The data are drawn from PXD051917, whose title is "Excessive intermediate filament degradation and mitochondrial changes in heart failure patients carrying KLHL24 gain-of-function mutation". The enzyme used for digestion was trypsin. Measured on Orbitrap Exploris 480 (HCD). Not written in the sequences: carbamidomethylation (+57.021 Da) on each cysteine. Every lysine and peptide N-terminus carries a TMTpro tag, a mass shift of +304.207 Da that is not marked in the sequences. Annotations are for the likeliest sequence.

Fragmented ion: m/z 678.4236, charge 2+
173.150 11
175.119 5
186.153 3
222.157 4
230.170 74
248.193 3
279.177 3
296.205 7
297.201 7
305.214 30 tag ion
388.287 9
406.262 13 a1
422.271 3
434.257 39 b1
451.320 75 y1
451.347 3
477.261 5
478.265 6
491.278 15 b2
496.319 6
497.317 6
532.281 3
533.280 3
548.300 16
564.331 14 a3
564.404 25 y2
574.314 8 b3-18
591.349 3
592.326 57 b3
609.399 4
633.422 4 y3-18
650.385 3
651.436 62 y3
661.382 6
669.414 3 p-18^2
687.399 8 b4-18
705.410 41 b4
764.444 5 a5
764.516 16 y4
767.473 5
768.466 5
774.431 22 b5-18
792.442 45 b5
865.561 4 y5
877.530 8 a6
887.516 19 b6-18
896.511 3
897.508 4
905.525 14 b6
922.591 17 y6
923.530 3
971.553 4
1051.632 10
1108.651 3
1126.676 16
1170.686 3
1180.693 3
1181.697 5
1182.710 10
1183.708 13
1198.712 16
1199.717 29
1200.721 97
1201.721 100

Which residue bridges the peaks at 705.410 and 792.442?
Gap of 87.032 observed, consistent with residue mass 87.032 for serine (S).

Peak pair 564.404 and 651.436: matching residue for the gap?
The gap amounts to 87.032; the matching residue is serine (S) at residue mass 87.032.

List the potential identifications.
EGTISIK
Confidence: almost certain, 99%

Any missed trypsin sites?
No missed cleavages.

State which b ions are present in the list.
b1, b2, b3, b4, b5 and b6.

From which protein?
Titin (TTN, Q8WZ42), residues 20992 to 20998.

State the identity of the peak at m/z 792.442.
m/z 792.442: b5, the first 5 residues (EGTIS), charge 1+.